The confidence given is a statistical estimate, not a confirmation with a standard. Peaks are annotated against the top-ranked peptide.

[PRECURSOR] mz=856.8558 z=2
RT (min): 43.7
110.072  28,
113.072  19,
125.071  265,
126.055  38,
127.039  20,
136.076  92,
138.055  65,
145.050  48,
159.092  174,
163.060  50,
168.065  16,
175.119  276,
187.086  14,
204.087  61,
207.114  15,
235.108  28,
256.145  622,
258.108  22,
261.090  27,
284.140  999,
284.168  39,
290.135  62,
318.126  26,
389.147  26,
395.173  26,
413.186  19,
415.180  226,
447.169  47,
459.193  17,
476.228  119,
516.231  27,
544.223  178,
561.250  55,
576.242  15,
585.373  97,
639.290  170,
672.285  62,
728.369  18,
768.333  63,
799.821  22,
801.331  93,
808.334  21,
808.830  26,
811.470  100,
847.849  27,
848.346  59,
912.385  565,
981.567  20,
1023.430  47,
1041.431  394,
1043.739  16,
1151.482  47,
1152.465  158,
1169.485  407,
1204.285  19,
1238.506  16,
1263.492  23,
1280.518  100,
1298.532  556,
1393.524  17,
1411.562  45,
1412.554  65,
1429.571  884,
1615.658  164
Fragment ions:
175.119  y_1 +R
476.228  y_3 +WD
639.290  y_4 +Y
768.333  y_5 +E
912.385  y_7 +GS
1041.431  y_8 +E
1169.485  y_9 +Q
1298.532  y_10 +E
1429.571  y_11 +M
1615.658  y_12 +W
808.334  y_12++
284.140  b_2 +PW
415.180  b_3 +M
544.223  b_4 +E
672.285  b_5 +Q
801.331  b_6 +E
1151.482  y_9-H2O
1152.465  y_9-NH3
576.242  y_9-H2O++
1280.518  y_10-H2O
1411.562  y_11-H2O
1412.554  y_11-NH3
799.821  y_12-NH3++
256.145  a_2
516.231  a_4
847.849  precursor-H2O++
848.346  precursor-NH3++
258.108  internal EQ
261.090  internal ME
290.135  internal WM-CO
318.126  internal WM
389.147  internal MEQ
447.169  internal WME
136.076  imm. Y
159.092  imm. W
808.830  y_12++ 13C
Interpretation: PWMEQEGSEYWDR
Match confidence: confident
Modified residues: none
Chemical formula: C76H101N19O25S
Calculated monoisotopic mass: 1711.6937 Da
Mass error: +2.0 ppm
Bond coverage: 10 of 12
Order not shown by the fragments: G7-S8, W11-D12

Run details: In terms of species, the sample is from Homo sapiens. The peptide ions were fragmented by HCD.